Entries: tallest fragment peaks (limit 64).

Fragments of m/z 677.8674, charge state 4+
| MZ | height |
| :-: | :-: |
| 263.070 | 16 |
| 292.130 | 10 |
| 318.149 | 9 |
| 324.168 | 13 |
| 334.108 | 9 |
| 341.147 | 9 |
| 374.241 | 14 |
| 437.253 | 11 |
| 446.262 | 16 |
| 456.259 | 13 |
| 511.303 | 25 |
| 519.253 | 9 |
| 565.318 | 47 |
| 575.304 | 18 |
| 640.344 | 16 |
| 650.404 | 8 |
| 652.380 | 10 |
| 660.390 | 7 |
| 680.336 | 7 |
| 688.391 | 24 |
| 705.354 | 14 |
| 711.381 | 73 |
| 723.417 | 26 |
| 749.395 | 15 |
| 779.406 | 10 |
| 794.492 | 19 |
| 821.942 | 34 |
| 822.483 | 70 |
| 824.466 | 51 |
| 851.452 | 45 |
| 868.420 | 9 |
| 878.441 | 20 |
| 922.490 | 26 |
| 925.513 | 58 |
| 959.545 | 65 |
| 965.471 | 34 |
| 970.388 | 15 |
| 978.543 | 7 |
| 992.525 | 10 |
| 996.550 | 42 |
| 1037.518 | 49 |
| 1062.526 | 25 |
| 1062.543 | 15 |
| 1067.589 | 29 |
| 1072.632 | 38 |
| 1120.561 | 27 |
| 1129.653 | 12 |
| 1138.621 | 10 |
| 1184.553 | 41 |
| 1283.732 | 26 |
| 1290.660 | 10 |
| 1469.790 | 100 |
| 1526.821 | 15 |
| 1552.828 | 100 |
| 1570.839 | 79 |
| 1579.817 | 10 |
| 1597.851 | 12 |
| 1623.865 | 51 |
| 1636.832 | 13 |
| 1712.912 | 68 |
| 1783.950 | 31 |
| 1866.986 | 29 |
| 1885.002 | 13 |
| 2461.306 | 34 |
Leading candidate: RIGEPVAVHLGPGADTAAATLAEHGAVK
Estimated confidence: 0.99
Competing matches: none
Calculated mass: 2707.4406 Da; Matched intensity: 65%; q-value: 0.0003; Protein match: Acryloyl-CoA reductase electron transfer subunit beta (acrA, A0ABY3ZAH2); Protein positions: 28-55; Measured neutral mass: 2707.440 Da; Order not fixed by the main ion series: I2-E4, P5-V6, P12-G13, A14-D15, G25-K28
Peak annotations: b16-H2O 1552.828 | b15 1469.790 | b16 1570.839 | y7 711.381 | b8 822.483 | b18 1712.912 | b9 959.545 | y9 925.513 | b17-H2O 1623.865 | y8 824.466 | y27 3+ 851.452 | y10 996.550 | b10 1072.632 | b19 1783.950 | y11 1067.589 | b20-H2O 1866.986 | b7 723.417 | b13 1283.732 | y5 511.303 | a8 794.492 | y6 640.344 | y4 374.241 | y18 1636.832 | b20 1885.002 | b4 456.259 | b11 1129.653 | y17 1579.817 | y12 1138.621 | b6 652.380 | internal PGAD 341.147 | y10-H2O 978.543

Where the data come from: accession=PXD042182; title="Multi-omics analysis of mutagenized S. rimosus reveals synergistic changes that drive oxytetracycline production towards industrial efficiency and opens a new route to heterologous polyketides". The sample is from Streptomyces rimosus subsp. rimosus. Enzyme: trypsin. Mass spectrometer used: Q Exactive HF. Charge deconvolution was applied to those fragments whose charge was readable.